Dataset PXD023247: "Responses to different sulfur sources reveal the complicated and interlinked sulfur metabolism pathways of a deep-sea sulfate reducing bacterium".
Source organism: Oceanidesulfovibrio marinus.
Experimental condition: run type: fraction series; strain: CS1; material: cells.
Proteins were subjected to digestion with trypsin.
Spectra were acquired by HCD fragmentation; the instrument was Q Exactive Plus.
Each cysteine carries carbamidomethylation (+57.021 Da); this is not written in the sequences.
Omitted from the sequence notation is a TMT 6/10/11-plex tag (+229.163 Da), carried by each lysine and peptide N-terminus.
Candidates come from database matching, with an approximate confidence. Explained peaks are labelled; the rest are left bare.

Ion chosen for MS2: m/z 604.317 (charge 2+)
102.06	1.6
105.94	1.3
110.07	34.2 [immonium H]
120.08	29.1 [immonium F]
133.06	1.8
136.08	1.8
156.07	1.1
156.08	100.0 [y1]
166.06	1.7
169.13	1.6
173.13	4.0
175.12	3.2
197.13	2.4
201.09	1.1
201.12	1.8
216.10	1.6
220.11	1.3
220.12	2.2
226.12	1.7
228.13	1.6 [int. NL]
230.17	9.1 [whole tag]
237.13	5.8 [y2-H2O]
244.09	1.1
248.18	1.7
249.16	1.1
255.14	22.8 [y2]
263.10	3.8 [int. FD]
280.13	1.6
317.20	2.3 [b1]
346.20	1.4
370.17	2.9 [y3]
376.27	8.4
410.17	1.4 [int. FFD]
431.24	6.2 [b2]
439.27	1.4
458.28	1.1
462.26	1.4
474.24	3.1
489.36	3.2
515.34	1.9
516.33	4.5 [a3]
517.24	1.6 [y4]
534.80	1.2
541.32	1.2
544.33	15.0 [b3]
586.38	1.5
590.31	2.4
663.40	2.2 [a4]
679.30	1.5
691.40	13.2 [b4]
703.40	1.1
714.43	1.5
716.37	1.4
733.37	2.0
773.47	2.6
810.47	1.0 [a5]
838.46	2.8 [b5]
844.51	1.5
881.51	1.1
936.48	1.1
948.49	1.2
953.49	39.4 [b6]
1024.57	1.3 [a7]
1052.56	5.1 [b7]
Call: SNLFFDVH - fairly high
Formula: C54[13C]4H83N12[15N]O15
Matched intensity: 79%
Backbone bonds with an ion: 7 of 7
From protein: Ribulose-phosphate 3-epimerase (rpe, A0ABX6NH85)
Position in protein: 67-74
Species: Oceanidesulfovibrio marinus
Specificity: one end was not made by the enzyme
Order not shown by the fragments: none